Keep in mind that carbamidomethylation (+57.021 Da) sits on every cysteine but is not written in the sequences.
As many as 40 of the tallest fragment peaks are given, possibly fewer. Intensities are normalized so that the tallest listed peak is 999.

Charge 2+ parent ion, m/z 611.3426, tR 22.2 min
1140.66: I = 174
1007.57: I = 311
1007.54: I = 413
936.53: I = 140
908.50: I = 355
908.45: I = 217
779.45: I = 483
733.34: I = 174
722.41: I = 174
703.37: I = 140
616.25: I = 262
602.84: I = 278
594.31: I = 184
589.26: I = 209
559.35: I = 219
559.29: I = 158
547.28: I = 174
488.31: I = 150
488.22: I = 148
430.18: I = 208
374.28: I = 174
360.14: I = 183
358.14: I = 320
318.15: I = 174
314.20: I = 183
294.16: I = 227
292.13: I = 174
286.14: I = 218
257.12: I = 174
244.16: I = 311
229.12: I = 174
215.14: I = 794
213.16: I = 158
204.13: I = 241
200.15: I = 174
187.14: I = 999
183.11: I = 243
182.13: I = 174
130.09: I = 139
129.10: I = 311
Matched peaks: {"y3": 374.28, "y4": 488.31, "y5": 559.35, "y6": 722.41, "y7": 779.45, "y8": 908.50, "y9": 1007.54, "b2": 215.14, "b3": 314.20, "a2": 187.14, "p-NH3++": 602.84, "int. IV": 213.16, "int. VE": 229.12, "int. VEG": 286.14}
Top hit: TIVEGYANVKK, probability 0.99
PTMs: none | Elemental formula: C55H92N14O17 | Calculated mass: 1220.6765 Da | Precursor error: -4.8 ppm | Matched intensity: 47% | Backbone bonds with an ion: 7 of 10 | Source protein: Syndetin (Vps50, Q8CI71) | Taxon: Mus musculus

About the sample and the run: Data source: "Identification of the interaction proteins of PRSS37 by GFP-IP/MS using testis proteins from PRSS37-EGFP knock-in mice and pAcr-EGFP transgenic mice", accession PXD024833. The sample under study is from Mus musculus. Experimental condition: material: testis; genotype: pAcr-EGFP transgenic; extract: anti-GFP immunoprecipitation. The digest was prepared with trypsin. The peptides were measured on TripleTOF 5600.